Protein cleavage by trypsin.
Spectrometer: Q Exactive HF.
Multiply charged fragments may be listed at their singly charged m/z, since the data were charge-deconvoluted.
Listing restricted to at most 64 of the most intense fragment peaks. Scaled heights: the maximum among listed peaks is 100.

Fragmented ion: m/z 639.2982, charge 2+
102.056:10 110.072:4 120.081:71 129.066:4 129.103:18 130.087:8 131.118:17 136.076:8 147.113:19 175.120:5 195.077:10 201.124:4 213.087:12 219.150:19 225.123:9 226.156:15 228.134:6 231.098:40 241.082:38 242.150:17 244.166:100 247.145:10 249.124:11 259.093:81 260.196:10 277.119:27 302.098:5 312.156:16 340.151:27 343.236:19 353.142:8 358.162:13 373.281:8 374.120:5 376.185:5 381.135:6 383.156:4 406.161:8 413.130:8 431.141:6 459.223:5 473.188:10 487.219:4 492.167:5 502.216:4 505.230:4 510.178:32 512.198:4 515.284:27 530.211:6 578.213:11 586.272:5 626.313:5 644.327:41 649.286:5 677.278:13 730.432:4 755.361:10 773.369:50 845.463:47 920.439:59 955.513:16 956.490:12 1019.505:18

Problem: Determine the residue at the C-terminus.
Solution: K = lysine.

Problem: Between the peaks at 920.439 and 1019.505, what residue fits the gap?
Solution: The interval measures 99.066 and matches valine (V), residue mass 99.068.

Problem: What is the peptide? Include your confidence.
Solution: EEVFEEGDVPK, 0.99

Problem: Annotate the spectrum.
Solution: 102.056 [a1] | 120.081 [Imm-F] | 129.103 [y1-18] | 130.087 [y1-17] | 147.113 [y1] | 219.150 [VF-28 internal] | 226.156 [y2-18] | 231.098 [a2] | 241.082 [b2-18] | 244.166 [y2] | 247.145 [VF internal] | 249.124 [FE-28 internal] | 259.093 [b2] | 277.119 [FE internal] | 302.098 [EGD internal] | 312.156 [DVP internal] | 340.151 [b3-18] | 343.236 [y3] | 358.162 [b3] | 376.185 [EVF internal] | 406.161 [FEE internal] | 431.141 [EEGD internal] | 487.219 [b4-18] | 505.230 [b4] | 515.284 [y5] | 626.313 [y6-18] | 644.327 [y6] | 755.361 [y7-18] | 773.369 [y7] | 920.439 [y8] | 1019.505 [y9]

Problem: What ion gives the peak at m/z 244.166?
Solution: m/z 244.166 represents y2, namely the last 2 residues (PK), charge 1+.

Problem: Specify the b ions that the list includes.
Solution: b2, b3 and b4.

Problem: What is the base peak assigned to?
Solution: mz=244.166; ion=y2; description=the last 2 residues (PK), charge 1+

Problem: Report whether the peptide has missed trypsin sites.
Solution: No.